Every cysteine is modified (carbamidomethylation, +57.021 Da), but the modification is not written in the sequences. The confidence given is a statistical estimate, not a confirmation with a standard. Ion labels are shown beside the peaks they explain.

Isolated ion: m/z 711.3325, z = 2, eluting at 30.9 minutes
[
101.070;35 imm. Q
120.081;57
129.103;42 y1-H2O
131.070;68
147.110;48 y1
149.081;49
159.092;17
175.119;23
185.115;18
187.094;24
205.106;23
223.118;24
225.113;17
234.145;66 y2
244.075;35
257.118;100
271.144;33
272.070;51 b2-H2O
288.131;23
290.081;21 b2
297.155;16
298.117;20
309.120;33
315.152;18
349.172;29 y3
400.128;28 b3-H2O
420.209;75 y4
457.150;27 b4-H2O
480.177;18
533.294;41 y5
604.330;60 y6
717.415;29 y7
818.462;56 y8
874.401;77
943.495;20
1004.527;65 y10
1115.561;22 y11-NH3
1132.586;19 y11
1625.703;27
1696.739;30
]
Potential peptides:
* ECQGETLAIADSK | confident
Formula: C57H96N16O24S
Calculated mass: 1420.6504 Da
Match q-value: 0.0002
Observed mass: 1420.650 Da
Order taken from the database: E1-C2, G4-E5

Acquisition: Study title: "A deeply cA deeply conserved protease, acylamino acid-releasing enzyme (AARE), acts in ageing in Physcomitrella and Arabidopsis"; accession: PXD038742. Protonema extracts; anti-GFP (GFP-Trap) immunoprecipitation of Citrine-tagged AARE; SDS-PAGE band excision or on-bead trypsin digestion, C18 StageTips; nanoLC-MS/MS on Orbitrap Q Exactive Plus; Mascot and MaxQuant label-free quantification. Sample details: organism: Physcomitrella patens. Protein digestion was performed with trypsin.